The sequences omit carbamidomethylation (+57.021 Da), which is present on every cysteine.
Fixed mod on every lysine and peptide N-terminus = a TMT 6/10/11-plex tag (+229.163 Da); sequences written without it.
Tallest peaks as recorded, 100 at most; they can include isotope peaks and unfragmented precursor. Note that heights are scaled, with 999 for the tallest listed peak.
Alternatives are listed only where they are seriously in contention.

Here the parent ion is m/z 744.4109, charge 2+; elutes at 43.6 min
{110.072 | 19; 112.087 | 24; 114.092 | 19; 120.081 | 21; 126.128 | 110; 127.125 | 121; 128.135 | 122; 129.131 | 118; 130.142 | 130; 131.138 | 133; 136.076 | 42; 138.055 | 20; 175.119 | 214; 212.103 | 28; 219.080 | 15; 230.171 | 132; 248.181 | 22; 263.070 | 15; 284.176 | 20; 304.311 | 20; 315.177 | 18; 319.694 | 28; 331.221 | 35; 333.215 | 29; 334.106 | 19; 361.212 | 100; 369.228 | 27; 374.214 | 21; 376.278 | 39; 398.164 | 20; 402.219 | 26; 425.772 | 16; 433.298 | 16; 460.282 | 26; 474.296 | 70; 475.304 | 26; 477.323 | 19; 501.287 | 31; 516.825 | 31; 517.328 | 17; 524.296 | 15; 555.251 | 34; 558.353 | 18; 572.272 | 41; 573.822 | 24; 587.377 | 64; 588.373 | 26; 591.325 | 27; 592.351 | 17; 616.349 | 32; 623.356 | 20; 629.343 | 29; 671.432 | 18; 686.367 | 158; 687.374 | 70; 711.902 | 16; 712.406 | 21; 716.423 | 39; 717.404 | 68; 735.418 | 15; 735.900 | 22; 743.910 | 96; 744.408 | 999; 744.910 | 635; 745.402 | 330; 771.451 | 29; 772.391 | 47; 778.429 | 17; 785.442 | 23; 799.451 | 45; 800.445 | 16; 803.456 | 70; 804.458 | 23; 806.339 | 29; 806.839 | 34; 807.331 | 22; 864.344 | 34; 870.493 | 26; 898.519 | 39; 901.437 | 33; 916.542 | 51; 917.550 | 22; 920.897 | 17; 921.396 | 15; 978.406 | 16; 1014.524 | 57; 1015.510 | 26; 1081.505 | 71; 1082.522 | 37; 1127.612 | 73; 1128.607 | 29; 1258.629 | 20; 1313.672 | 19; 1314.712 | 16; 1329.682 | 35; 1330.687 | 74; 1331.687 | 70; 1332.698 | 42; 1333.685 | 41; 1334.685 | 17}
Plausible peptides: {"MILESIPNADR": "99%"}
Formula: C61[13C]4H111N16[15N]O20S; Calculated monoisotopic mass: 1486.8017 Da; Precursor mass error: +3.8 ppm; Matched intensity: 61%; Organism: Rattus norvegicus; Precursor neutral mass: 1486.807 Da; Residues whose order the peaks leave open: P7-N8, A9-D10
Matched peaks: immonium R-NH3 112.087, reporter ion 126.128, reporter ion 127.125, reporter ion 128.135, reporter ion 129.131, reporter ion 130.142, reporter ion 131.138, y(1) 175.119, intact tag 230.171, a(1) 333.215, b(1) 361.212, internal PNAD 398.164, b(2) 474.296, b(2) M+1 475.304, y(5)-NH3 555.251, y(5) 572.272, b(3) 587.377, b(4) 716.423, prec-NH3²⁺ 735.900, prec²⁺ 744.408, prec²⁺ M+1 744.910, y(7) 772.391, b(5)-H2O 785.442, b(5) 803.456, b(5) M+1 804.458, b(6)-H2O 898.519, y(8) 901.437, b(6) 916.542, b(6) M+1 917.550, y(9) 1014.524, b(8) 1127.612, b(8) M+1 1128.607, b(10) 1313.672
Further peaks fit a co-eluting peptide: GDVAGGLAM[+15.9949]DIDNCSVMAVDCEDRR, 4+, precursor 743.59. Ions: y(2) 331.221, b(2) 402.219, b(3) 501.287, b(5) 629.343, b(6) 686.367, b(7) 799.451, b(8) 870.493

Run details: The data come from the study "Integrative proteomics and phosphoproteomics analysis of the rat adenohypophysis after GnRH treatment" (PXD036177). Sampled organism(s): Rattus norvegicus. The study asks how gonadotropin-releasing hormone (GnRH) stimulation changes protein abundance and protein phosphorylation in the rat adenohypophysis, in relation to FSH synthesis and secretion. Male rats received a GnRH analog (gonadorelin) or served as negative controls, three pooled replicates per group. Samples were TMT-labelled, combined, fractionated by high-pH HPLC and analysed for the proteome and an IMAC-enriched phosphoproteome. Sample details: material: adenohypophysis; multiplexed conditions: negative control and GnRH (gonadorelin) treated. The protease here was trypsin. The spectra come from Q Exactive HF, and fragmentation was by HCD.